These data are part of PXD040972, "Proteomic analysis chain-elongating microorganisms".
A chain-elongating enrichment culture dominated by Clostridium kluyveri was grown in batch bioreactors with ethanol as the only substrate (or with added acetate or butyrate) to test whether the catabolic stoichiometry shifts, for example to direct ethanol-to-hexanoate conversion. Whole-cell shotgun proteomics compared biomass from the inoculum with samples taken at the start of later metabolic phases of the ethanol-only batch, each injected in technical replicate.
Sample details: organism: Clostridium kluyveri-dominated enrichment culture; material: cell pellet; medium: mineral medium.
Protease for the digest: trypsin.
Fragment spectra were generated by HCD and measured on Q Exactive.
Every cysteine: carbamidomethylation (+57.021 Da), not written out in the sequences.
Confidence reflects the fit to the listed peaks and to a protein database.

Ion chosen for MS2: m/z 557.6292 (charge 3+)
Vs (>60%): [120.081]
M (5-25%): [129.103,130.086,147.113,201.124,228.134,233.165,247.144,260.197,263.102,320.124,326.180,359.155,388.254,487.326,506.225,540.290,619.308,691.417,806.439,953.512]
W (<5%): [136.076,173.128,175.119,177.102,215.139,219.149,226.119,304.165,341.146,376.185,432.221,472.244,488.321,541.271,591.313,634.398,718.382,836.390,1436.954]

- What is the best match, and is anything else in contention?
  N(deam)KDIFVFDGFVGALK (confidence 0.95)

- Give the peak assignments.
  imm F	120.081
y4	388.254
y7	691.417
y1-H2O	129.103
y8	806.439
y5	487.326
b3	359.155
int FD	263.102
b5	619.308
y1	147.113
y1-NH3	130.086
y9	953.512
y2	260.197
int FV	247.144
int FDG	320.124
int VGA	228.134
int FV-CO	219.149
y11-H2O^2+	591.313
b4	472.244
b3-H2O	341.146
y6	634.398
int DIF	376.185
b6	718.382
int GFV	304.165
b2-H2O	226.119

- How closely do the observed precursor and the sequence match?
  Expected m/z 557.6311; deviation -3.5 ppm.

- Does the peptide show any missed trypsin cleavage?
  1 left uncut: after K2.

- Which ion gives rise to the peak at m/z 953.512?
  The m/z 953.512 peak is y9, meaning the last 9 residues (FDGFVGALK), charge 1+.